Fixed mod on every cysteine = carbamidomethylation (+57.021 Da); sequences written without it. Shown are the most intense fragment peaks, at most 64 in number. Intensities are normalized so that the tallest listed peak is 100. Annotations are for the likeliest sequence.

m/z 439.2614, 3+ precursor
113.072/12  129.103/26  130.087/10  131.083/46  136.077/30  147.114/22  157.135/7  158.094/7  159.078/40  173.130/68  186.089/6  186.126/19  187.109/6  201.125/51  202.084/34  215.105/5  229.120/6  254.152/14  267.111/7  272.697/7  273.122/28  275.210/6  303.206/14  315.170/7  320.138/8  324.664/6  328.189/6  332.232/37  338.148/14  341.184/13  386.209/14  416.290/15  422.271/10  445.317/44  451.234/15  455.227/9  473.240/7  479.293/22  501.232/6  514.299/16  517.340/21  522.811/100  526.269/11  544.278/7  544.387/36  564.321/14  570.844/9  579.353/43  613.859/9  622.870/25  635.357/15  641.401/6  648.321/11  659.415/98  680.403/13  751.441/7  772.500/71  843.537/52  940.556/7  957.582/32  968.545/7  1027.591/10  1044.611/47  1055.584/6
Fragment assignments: 129.10 -> y1-H2O, 130.09 -> y1-NH3, 131.08 -> a2, 147.11 -> y1, 158.09 -> NA-CO internal, 159.08 -> b2, 173.13 -> SL-CO internal, 186.09 -> NA internal, 186.13 -> GK internal, 187.11 -> DV-CO internal, 201.13 -> SL internal, 202.08 -> SN internal, 215.11 -> DV internal, 229.12 -> LD internal, 254.15 -> b3-H2O, 272.70 -> y5²⁺, 273.12 -> SNA internal, 275.21 -> y2, 315.17 -> LSN internal, 328.19 -> LDV internal, 332.23 -> y3, 341.18 -> b4-H2O, 386.21 -> LSNA internal, 422.27 -> y8²⁺, 445.32 -> y4, 455.23 -> b5-H2O, 473.24 -> b5, 479.29 -> y9²⁺, 514.30 -> y10-NH3²⁺, 522.81 -> y10²⁺, 526.27 -> b6-H2O, 544.28 -> b6, 544.39 -> y5, 570.84 -> y11-NH3²⁺, 579.35 -> y11²⁺, 613.86 -> y12-H2O²⁺, 622.87 -> y12²⁺, 641.40 -> y6-H2O, 659.42 -> y6, 772.50 -> y7, 843.54 -> y8, 940.56 -> y9-NH3, 957.58 -> y9, 1027.59 -> y10-NH3, 1044.61 -> y10
ID: ASLSNALDVLGKK
ID confidence: confident, 99%
Calculated monoisotopic mass: 1314.7507 Da
Error: +8.8 ppm
Bonds covered: 12 of 12
Observed mass: 1314.762 Da

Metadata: The sample was sourced from Homo sapiens. Peptides were generated by digestion with trypsin. Fragmentation used: HCD.